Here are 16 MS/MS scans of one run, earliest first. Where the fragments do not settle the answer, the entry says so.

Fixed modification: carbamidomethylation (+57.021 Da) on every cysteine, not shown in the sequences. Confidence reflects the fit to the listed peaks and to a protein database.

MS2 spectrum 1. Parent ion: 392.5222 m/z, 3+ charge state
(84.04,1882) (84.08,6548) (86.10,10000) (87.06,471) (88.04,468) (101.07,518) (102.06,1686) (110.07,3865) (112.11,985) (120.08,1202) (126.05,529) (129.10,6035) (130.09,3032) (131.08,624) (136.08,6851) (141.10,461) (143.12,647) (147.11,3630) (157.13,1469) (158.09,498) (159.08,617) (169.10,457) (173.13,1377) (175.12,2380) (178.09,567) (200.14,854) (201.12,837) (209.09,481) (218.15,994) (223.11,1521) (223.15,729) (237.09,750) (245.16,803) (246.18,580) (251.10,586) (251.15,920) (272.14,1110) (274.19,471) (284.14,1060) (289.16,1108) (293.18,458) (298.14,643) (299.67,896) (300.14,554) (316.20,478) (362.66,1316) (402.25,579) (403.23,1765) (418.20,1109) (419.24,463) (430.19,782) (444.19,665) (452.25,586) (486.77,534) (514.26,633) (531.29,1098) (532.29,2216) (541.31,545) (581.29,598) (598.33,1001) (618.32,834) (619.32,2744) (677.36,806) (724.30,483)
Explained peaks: 84.04 = Imm-E-H2O | 84.08 = Imm-K-NH3 | 86.10 = Imm-L/I | 102.06 = Imm-E | 110.07 = Imm-H | 112.11 = a1 | 129.10 = y1-H2O | 130.09 = y1-NH3 | 136.08 = Imm-Y | 147.11 = y1 | 200.14 = y2-H2O | 201.12 = y2-NH3 | 218.15 = y2 | 272.14 = a2 | 298.14 = b5^2 | 300.14 = b2 | 362.66 = b6^2 | 444.19 = b7^2 | 452.25 = y4 | 581.29 = y5 | 724.30 = b6
Proposed sequence: [Delta:H(2)C(2)]-LCTGHEYAAK
ID confidence: 0.90
Alternatives: none in contention
Explained intensity: 58%

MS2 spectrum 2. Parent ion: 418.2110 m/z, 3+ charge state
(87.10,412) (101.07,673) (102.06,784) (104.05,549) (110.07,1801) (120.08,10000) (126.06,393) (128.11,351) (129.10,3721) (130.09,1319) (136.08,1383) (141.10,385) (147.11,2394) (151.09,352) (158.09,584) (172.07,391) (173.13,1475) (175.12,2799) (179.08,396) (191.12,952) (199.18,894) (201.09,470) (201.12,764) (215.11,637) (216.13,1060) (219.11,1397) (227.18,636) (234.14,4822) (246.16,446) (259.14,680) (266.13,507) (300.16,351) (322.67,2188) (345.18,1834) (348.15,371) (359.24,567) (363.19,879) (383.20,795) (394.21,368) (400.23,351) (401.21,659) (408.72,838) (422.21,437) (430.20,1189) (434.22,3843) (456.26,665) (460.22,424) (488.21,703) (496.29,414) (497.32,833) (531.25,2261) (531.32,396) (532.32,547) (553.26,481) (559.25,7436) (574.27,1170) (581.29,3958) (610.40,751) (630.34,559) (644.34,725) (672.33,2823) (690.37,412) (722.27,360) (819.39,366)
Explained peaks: 102.06 = Imm-E | 120.08 = Imm-F | 129.10 = y1-H2O | 130.09 = y1-NH3 | 147.11 = y1 | 158.09 = b3^2 | 191.12 = int FA-CO | 201.09 = int AT[Formyl] | 216.13 = y2-H2O | 219.11 = int FA | 234.14 = y2 | 345.18 = y3-H2O | 348.15 = int FAT[Formyl] | 363.19 = y3 | 430.20 = b4 | 434.22 = y4 | 488.21 = int SRDE | 531.25 = a5 | 559.25 = b5 | 581.29 = y5 | 644.34 = a6 | 672.33 = b6 | 819.39 = b7
Proposed sequence: ASRDEIFAT[Formyl]SK
ID confidence: 0.90
Alternatives: none in contention
Formula: C53H85N15O20; Explained intensity: 65%

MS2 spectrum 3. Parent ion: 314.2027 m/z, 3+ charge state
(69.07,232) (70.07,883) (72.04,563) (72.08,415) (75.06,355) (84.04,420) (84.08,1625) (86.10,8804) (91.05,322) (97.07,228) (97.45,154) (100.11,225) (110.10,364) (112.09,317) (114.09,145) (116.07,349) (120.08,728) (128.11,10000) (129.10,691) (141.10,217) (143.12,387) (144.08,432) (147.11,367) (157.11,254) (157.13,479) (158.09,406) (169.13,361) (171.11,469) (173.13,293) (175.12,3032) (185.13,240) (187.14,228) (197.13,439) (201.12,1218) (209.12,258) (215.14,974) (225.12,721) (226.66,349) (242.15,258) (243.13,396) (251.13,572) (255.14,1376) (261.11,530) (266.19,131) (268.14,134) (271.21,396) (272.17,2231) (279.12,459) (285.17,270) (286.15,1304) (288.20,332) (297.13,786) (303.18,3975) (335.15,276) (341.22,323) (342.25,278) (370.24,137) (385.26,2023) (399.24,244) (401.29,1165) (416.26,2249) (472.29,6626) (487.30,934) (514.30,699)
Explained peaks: 84.04 = Imm-Q-NH3 | 84.08 = Imm-K-NH3 | 86.10 = Imm-L/I | 112.09 = Imm-R-NH3 | 128.11 = a1 | 157.11 = y1-H2O | 157.13 = int LA-CO | 158.09 = y1-NH3 | 171.11 = b3^2 | 175.12 = y1 | 185.13 = int LA | 242.15 = int LQ | 266.19 = b2-H2O | 285.17 = y2-H2O | 286.15 = y2-NH3 | 303.18 = y2 | 341.22 = b3 | 370.24 = int KGLA | 399.24 = y3-NH3 | 416.26 = y3 | 487.30 = y4
Proposed sequence: [Acetyl]-LKGLALQR
ID confidence: 0.90
Alternatives: none in contention
Formula: C42H77N13O11; Explained intensity: 54%

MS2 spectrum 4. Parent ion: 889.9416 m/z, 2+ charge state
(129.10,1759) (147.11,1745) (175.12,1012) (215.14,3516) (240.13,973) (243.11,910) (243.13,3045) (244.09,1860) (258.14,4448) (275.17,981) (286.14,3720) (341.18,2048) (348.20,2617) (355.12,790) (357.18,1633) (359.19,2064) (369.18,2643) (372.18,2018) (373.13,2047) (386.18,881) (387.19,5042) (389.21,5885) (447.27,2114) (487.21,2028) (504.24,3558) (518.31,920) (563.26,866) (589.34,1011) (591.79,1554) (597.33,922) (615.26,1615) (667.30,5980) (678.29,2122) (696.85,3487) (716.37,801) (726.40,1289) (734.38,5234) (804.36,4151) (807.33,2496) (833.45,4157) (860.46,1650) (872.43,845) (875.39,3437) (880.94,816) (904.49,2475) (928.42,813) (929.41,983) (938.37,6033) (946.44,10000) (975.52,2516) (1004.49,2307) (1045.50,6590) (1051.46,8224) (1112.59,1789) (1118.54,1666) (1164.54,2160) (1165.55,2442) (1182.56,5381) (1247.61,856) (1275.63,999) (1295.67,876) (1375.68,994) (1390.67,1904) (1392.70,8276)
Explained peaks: 129.10 = y1-H2O | 147.11 = y1 | 215.14 = int LT | 243.11 = int NQ | 258.14 = a3 | 275.17 = y2 | 286.14 = b3 | 348.20 = int PLH | 359.19 = a4 | 369.18 = b4-H2O | 372.18 = y3-NH3 | 387.19 = b4 | 389.21 = y3 | 447.27 = int PLHV | 487.21 = y4-NH3 | 504.24 = y4 | 589.34 = int PLHVAA | 591.79 = y10^2 | 597.33 = b6 | 667.30 = y5 | 696.85 = y12^2 | 716.37 = b7-H2O | 734.38 = b7 | 804.36 = y6 | 833.45 = b8 | 875.39 = y7 | 880.94 = p-H2O^2 | 904.49 = b9 | 928.42 = y8-H2O | 929.41 = y8-NH3 | 946.44 = y8 | 975.52 = b10 | 1045.50 = y9 | 1112.59 = b11 | 1164.54 = y10-H2O | 1165.55 = y10-NH3 | 1182.56 = y10 | 1375.68 = y12-NH3 | 1390.67 = b13 | 1392.70 = y12
Proposed sequence: [Formyl]-SGLTPLHVAAHYDNQK
ID confidence: 0.60
Alternatives: S[Formyl]GLTPLHVAAHYDNQK 0.15; SGLT[Formyl]PLHVAAHYDNQK 0.10
The peaks do not settle the modification site.

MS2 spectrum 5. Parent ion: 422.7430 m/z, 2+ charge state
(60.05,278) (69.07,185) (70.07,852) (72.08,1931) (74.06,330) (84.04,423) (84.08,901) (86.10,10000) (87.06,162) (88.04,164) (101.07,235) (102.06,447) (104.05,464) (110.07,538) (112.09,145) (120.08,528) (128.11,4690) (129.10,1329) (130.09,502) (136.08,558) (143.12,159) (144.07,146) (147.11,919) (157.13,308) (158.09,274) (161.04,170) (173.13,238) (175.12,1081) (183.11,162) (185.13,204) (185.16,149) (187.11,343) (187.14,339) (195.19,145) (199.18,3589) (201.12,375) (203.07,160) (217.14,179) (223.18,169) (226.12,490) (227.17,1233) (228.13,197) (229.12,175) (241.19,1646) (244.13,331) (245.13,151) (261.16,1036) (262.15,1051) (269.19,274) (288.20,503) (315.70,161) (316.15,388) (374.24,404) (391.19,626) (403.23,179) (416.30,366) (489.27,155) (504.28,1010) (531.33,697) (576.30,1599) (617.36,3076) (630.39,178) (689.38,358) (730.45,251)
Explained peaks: 60.05 = Imm-S | 84.08 = Imm-K-NH3 | 86.10 = Imm-L/I | 87.06 = Imm-N | 88.04 = Imm-D | 128.11 = a1 | 129.10 = y1-H2O | 130.09 = y1-NH3 | 147.11 = y1 | 173.13 = int IS-CO | 183.11 = int IS-H2O | 201.12 = int IS | 203.07 = int SD | 228.13 = int IN | 229.12 = int DI | 241.19 = a2 | 244.13 = y2-NH3 | 261.16 = y2 | 269.19 = b2 | 316.15 = int ISD | 374.24 = y3 | 489.27 = y4 | 576.30 = y5 | 689.38 = y6
Proposed sequence: [Acetyl]-LISDINK
ID confidence: 0.75
Alternatives: none in contention

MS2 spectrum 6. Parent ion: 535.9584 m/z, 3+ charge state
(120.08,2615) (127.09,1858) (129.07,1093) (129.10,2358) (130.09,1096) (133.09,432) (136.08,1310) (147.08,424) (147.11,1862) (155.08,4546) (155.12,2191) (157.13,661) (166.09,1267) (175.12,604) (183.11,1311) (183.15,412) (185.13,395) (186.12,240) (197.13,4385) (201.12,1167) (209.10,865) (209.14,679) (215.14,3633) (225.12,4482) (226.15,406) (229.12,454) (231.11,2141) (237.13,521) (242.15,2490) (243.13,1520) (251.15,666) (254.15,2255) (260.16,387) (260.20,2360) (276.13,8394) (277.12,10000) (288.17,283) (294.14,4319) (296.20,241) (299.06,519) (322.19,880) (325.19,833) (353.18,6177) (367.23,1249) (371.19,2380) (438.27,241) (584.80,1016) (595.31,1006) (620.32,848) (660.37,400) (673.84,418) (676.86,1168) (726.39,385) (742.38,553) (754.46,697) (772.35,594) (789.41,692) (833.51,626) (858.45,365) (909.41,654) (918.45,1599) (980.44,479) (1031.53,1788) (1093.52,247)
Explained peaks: 127.09 = a2 | 129.10 = y1-H2O | 130.09 = y1-NH3 | 147.11 = y1 | 155.08 = b2 | 226.15 = a3 | 254.15 = b3 | 260.20 = y2 | 288.17 = b6^2 | 322.19 = int LAH | 367.23 = b4 | 438.27 = b5 | 584.80 = y9^2 | 620.32 = y10^2 | 660.37 = y5 | 673.84 = b12^2 | 676.86 = y11^2 | 726.39 = y12^2 | 789.41 = y6 | 918.45 = y7 | 1031.53 = y8
Proposed sequence: [Delta:H(2)C(2)]-AGVLAHLEEERDLK
ID confidence: 0.85
Alternatives: none in contention
Explained intensity: 27%

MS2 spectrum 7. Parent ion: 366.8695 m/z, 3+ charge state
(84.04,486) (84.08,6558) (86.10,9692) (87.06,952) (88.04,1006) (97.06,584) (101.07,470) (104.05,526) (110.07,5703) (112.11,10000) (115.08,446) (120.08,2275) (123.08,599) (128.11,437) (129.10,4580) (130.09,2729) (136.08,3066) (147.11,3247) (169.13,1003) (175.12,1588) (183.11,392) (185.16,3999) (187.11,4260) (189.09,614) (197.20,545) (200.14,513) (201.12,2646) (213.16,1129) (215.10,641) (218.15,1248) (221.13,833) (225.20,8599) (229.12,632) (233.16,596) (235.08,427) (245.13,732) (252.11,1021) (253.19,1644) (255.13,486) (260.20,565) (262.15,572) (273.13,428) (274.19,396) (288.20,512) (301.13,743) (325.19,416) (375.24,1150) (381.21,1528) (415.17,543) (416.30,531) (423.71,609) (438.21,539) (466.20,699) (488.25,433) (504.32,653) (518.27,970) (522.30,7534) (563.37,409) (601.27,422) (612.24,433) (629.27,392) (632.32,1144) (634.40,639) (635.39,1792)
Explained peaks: 84.08 = Imm-K-NH3 | 86.10 = Imm-L/I | 87.06 = Imm-N | 88.04 = Imm-D | 110.07 = Imm-H | 112.11 = a1 | 129.10 = y1-H2O | 130.09 = y1-NH3 | 136.08 = Imm-Y | 147.11 = y1 | 187.11 = int DV-CO | 200.14 = y2-H2O | 201.12 = y2-NH3 | 215.10 = int DV | 218.15 = y2 | 225.20 = a2 | 229.12 = int ID | 252.11 = int NH | 253.19 = b2 | 273.13 = int HY-CO | 301.13 = int HY | 381.21 = y3 | 415.17 = int NHY | 423.71 = y7^2 | 466.20 = int DVNH | 518.27 = y4 | 632.32 = y5
Proposed sequence: [Delta:H(2)C(2)]-LIDVNHYAK
ID confidence: 0.85
Alternatives: none in contention
Explained intensity: 68%

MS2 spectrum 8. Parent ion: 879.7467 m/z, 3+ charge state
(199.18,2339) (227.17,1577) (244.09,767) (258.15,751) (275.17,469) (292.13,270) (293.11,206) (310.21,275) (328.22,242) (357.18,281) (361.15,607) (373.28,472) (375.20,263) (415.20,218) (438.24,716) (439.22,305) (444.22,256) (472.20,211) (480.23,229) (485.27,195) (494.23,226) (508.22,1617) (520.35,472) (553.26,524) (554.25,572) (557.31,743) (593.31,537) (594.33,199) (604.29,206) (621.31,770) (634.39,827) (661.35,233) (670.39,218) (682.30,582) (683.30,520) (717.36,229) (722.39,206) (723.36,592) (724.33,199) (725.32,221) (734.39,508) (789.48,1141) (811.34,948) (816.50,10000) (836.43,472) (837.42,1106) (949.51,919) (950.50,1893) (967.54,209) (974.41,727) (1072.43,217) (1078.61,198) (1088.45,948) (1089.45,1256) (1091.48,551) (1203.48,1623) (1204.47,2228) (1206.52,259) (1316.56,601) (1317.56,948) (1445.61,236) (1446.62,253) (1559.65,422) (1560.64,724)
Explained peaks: 199.18 = a2 | 227.17 = b2 | 258.15 = y2-NH3 | 275.17 = y2 | 310.21 = b3-H2O | 328.22 = b3 | 357.18 = int NEI | 438.24 = y3 | 472.20 = int NEID | 485.27 = int IKNE | 553.26 = y4 | 661.35 = b11^2 | 682.30 = y5 | 722.39 = b6 | 811.34 = y6 | 837.42 = b7 | 950.50 = b8 | 974.41 = y7 | 1078.61 = b9 | 1088.45 = y8 | 1089.45 = y8+i | 1091.48 = y17^2 | 1203.48 = y9 | 1316.56 = y10 | 1317.56 = y10+i | 1445.61 = y11 | 1446.62 = y11+i | 1559.65 = y12 | 1560.64 = y12+i
Proposed sequence: LLTQHEN[Deamidated]IKNEIDNYEEDYQK
ID confidence: 0.55
Alternatives: LLTQHENIKN[Deamidated]EIDNYEEDYQK 0.25; LLTQ[Deamidated]HENIKNEIDNYEEDYQK 0.05
The peaks do not settle the modification site.

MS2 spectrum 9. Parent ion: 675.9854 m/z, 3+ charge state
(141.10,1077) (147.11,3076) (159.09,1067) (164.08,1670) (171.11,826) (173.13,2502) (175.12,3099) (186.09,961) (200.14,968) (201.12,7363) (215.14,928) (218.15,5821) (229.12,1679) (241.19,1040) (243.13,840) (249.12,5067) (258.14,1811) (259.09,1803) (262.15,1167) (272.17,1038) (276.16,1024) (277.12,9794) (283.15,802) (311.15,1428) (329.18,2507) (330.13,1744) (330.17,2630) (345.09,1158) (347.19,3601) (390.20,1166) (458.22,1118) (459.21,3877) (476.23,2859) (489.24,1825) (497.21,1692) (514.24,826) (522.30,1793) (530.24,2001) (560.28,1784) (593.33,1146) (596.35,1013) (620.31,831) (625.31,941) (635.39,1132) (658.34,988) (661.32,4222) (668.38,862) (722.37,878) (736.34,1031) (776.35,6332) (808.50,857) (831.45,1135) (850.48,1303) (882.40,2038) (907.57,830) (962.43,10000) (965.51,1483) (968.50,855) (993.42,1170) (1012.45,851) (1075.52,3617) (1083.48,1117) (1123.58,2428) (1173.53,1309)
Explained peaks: 147.11 = y1 | 164.08 = b1 | 258.14 = y2-H2O | 276.16 = y2 | 283.15 = a2 | 311.15 = b2 | 497.21 = b4 | 593.33 = y5 | 625.31 = b5 | 722.37 = y6 | 882.40 = y7 | 993.42 = y8-NH3 | 1173.53 = y9
Proposed sequence: [Delta:H(2)C(2)]-HFADKVEYQCEGFLEK
ID confidence: 0.35
Alternatives: none in contention

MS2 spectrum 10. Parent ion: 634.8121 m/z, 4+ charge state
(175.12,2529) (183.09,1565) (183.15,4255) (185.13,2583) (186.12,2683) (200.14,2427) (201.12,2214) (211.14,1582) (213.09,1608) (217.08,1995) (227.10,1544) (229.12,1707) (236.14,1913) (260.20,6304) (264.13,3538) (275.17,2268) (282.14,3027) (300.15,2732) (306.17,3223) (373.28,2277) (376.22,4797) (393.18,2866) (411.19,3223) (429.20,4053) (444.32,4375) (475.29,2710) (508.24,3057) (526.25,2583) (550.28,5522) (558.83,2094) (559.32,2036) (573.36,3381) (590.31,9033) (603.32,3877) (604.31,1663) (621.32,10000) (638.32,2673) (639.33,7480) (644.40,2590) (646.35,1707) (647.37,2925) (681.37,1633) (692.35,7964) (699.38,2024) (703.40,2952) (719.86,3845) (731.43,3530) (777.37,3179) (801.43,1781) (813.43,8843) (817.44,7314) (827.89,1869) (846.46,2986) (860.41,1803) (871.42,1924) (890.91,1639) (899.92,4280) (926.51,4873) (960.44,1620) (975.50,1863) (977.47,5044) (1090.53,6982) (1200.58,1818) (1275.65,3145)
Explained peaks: 183.15 = int PI-CO | 185.13 = int AL | 186.12 = int GK | 211.14 = int PI | 217.08 = int TD | 227.10 = int EP | 260.20 = y2 | 282.14 = b2-H2O | 300.15 = b2 | 373.28 = y3 | 411.19 = b3-H2O | 429.20 = b3 | 444.32 = y4 | 508.24 = b4-H2O | 526.25 = b4 | 573.36 = y5 | 621.32 = b5-H2O | 638.32 = y12^2 | 639.33 = b5 | 644.40 = y6 | 719.86 = y13^2 | 731.43 = y7 | 777.37 = y14^2 | 827.89 = y15^2 | 846.46 = y8 | 871.42 = y16^2 | 890.91 = y17-H2O^2 | 899.92 = y17^2 | 975.50 = y9 | 1090.53 = y10 | 1275.65 = y12
Proposed sequence: [Acetyl]-EKEPIVGSTDYGKDEDSAEALLK
ID confidence: 0.75
Alternatives: EK[Acetyl]EPIVGSTDYGKDEDSAEALLK 0.10
The peaks do not settle the modification site.

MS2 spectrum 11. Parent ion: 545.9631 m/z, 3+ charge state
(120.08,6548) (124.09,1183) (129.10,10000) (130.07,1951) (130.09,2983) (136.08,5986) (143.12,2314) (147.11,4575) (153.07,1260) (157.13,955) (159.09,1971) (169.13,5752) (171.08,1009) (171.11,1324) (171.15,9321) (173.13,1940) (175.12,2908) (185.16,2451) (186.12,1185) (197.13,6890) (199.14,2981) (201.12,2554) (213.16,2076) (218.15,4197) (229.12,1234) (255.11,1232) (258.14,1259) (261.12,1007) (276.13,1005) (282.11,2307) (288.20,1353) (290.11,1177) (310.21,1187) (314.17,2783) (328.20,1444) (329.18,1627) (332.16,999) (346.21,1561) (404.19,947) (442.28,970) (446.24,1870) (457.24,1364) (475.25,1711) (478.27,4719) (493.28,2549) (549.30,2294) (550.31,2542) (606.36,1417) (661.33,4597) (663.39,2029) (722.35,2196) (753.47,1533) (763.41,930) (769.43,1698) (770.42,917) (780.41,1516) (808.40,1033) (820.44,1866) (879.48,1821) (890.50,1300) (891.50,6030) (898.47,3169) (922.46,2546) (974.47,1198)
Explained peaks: 120.08 = Imm-F | 129.10 = y1-H2O | 130.09 = y1-NH3 | 136.08 = Imm-Y | 147.11 = y1 | 169.13 = a2 | 197.13 = b2 | 201.12 = y2-NH3 | 218.15 = y2 | 310.21 = b3 | 328.20 = y3-H2O | 329.18 = y3-NH3 | 346.21 = y3 | 493.28 = y4 | 606.36 = y5 | 769.43 = y6 | 898.47 = y7
Proposed sequence: [Delta:H(2)C(2)]-LGLQDGKEYLFQAK
ID confidence: 0.90
Alternatives: none in contention
Explained intensity: 40%

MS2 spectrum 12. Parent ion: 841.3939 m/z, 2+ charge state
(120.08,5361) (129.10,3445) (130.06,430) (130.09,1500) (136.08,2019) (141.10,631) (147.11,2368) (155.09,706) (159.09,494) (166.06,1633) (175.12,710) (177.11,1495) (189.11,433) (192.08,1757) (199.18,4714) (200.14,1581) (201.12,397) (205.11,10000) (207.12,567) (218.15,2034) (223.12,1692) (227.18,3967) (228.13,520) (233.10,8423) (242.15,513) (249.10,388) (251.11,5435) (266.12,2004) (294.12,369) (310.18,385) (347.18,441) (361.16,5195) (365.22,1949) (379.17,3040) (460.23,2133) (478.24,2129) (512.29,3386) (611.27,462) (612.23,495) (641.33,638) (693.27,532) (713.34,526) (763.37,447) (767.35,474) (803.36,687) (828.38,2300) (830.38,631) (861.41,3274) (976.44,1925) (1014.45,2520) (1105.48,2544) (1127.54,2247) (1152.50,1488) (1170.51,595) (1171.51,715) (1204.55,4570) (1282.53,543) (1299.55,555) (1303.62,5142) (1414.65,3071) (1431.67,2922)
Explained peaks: 120.08 = Imm-F | 129.10 = y1-H2O | 130.09 = y1-NH3 | 136.08 = Imm-Y | 147.11 = y1 | 200.14 = y2-H2O | 201.12 = y2-NH3 | 218.15 = y2 | 223.12 = a2 | 228.13 = int QV | 233.10 = b2-H2O | 251.11 = b2 | 266.12 = int HQ | 361.16 = b3-H2O | 365.22 = y3 | 379.17 = b3 | 460.23 = b4-H2O | 478.24 = b4 | 512.29 = y4 | 641.33 = y5 | 803.36 = b7-H2O | 861.41 = y7 | 976.44 = y8 | 1105.48 = y9 | 1152.50 = b10-H2O | 1170.51 = b10 | 1171.51 = b10+i | 1204.55 = y10 | 1303.62 = y11 | 1414.65 = y12-NH3 | 1431.67 = y12
Proposed sequence: [Acetyl]-AHQVVEDGYEFFAK
ID confidence: 0.75
Alternatives: none in contention

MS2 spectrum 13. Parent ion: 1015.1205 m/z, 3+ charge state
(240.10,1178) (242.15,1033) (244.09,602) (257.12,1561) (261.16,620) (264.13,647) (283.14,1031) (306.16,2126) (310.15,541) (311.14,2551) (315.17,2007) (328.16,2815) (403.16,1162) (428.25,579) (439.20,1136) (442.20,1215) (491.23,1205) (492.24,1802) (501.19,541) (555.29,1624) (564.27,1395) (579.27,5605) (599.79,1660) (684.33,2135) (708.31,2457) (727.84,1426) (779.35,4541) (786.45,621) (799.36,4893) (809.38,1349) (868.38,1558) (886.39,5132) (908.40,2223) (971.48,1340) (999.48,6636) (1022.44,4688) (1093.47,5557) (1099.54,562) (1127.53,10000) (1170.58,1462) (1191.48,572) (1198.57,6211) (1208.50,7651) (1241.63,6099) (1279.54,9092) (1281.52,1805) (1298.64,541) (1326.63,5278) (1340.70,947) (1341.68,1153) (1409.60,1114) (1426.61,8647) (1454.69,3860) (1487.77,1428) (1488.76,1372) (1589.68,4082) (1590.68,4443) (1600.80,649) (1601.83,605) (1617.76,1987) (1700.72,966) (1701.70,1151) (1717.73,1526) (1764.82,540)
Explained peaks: 242.15 = int LQ | 244.09 = int QD | 257.12 = int QQ | 283.14 = int YF-CO | 306.16 = y2 | 310.15 = b2-NH3 | 311.14 = int YF | 328.16 = int QAQ | 403.16 = int ESW | 439.20 = int QYF | 442.20 = b3 | 491.23 = b8-H2O^2 | 492.24 = y3 | 555.29 = b4 | 564.27 = b9^2 | 579.27 = y4 | 599.79 = b10^2 | 684.33 = b5 | 708.31 = y5 | 727.84 = b12^2 | 779.35 = y6 | 799.36 = b6 | 809.38 = b13^2 | 868.38 = b7-H2O | 886.39 = b7 | 908.40 = y7 | 971.48 = a8 | 999.48 = b8 | 1022.44 = y8 | 1093.47 = y9 | 1099.54 = a9 | 1127.53 = b9 | 1170.58 = a10 | 1191.48 = y10-NH3 | 1198.57 = b10 | 1208.50 = y10 | 1279.54 = y11 | 1298.64 = a11 | 1326.63 = b11 | 1409.60 = y12-NH3 | 1426.61 = y12 | 1454.69 = b12 | 1589.68 = y13 | 1590.68 = y13+i | 1617.76 = b13 | 1700.72 = y14-NH3 | 1717.73 = y14 | 1764.82 = b14
Proposed sequence: [Acetyl]-RQDLEDSLQAQQYFADANEAESWMR
ID confidence: 0.75
Alternatives: none in contention

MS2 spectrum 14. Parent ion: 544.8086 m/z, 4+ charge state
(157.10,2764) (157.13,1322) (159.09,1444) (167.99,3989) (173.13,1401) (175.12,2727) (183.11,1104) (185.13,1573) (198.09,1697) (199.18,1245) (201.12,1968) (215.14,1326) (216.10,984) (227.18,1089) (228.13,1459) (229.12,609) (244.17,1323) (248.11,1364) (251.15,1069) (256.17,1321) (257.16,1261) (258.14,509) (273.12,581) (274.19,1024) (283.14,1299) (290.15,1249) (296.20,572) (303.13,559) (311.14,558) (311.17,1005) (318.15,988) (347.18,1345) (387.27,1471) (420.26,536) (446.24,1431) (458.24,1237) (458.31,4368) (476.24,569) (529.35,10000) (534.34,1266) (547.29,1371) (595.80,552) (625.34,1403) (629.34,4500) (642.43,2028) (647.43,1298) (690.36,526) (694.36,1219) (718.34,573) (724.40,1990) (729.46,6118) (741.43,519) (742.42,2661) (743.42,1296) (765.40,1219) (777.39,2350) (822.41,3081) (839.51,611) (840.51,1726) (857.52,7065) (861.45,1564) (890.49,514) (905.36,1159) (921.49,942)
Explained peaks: 157.13 = int LA-CO | 173.13 = int SL-CO | 175.12 = y1 | 183.11 = int SL-H2O | 185.13 = int LA | 198.09 = int NT-H2O | 201.12 = int SL | 215.14 = int TI | 216.10 = int NT | 256.17 = int LAA | 257.16 = y2-NH3 | 274.19 = y2 | 290.15 = a2 | 296.20 = int PVV | 303.13 = int SNT | 318.15 = b2 | 387.27 = y3 | 420.26 = y8-H2O^2 | 446.24 = b3 | 458.31 = y4 | 529.35 = y5 | 625.34 = b5-NH3 | 642.43 = y6 | 724.40 = b6-NH3 | 729.46 = y7 | 741.43 = b6 | 839.51 = y8-H2O | 857.52 = y8
Proposed sequence: [Delta:H(2)C(2)]-QYKPVVYSNTIQSLAAIVR
ID confidence: 0.80
Alternatives: none in contention

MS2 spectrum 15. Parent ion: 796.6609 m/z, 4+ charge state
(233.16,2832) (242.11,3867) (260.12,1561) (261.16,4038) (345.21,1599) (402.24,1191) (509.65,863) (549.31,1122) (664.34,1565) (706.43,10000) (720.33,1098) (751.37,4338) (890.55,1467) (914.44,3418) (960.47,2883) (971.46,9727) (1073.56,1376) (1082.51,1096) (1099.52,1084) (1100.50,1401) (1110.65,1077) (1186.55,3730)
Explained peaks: 233.16 = int FL-CO | 261.16 = int FL | 402.24 = y3 | 549.31 = y4 | 664.34 = y5 | 751.37 = y6 | 914.44 = y7 | 971.46 = y8 | 1099.52 = y9 | 1186.55 = y10
Proposed sequence: LN[Deamidated]LSQVRFLVLDEADGLLSQGYSDFINR
ID confidence: 0.70
Alternatives: LNLSQ[Deamidated]VRFLVLDEADGLLSQGYSDFINR 0.10; LNLSQVRFLVLDEADGLLSQGYSDFINR at M+1 0.05
The 1 Da shift has two readings: isotope or deamidation.

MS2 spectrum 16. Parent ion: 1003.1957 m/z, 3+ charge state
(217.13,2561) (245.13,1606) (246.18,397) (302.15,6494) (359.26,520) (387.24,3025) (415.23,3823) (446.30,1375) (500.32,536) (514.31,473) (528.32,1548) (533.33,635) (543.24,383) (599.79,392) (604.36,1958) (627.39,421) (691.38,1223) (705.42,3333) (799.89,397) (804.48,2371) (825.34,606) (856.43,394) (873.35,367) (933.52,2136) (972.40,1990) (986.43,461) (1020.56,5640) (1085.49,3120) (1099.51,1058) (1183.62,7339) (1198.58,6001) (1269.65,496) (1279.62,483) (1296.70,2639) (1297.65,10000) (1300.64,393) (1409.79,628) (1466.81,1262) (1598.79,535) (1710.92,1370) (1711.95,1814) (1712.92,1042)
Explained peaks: 217.13 = int PF-CO | 245.13 = int PF | 246.18 = y2 | 302.15 = int PFG | 359.26 = y3 | 415.23 = int PFGL | 446.30 = y4 | 528.32 = int PFGLL | 533.33 = y5 | 543.24 = b9^2 | 599.79 = b10^2 | 604.36 = y6 | 691.38 = int PFGLLY | 705.42 = y7 | 799.89 = b14^2 | 804.48 = y8 | 825.34 = b7 | 856.43 = b15^2 | 933.52 = y9 | 972.40 = b8 | 1020.56 = y10 | 1085.49 = b9 | 1183.62 = y11 | 1198.58 = b10 | 1269.65 = a11 | 1279.62 = b11-H2O | 1296.70 = y12 | 1297.65 = b11 | 1409.79 = y13 | 1466.81 = y14 | 1598.79 = b14 | 1710.92 = y16
Proposed sequence: VN[Deamidated]SEQEHFLIVPFGLLYSEVTASSLVK
ID confidence: 0.70
Alternatives: VNSEQ[Deamidated]EHFLIVPFGLLYSEVTASSLVK 0.25
The peaks do not settle the modification site.

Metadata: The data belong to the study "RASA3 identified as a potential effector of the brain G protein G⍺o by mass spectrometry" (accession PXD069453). Sample from Mus musculus. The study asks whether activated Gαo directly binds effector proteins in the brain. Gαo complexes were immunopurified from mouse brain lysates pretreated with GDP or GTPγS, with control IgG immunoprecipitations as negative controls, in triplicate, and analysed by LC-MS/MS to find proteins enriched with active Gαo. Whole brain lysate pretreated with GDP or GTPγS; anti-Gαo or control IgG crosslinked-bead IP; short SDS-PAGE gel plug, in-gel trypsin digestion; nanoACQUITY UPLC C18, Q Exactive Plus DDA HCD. Protein digestion was performed with trypsin. The instrument used was Q Exactive Plus.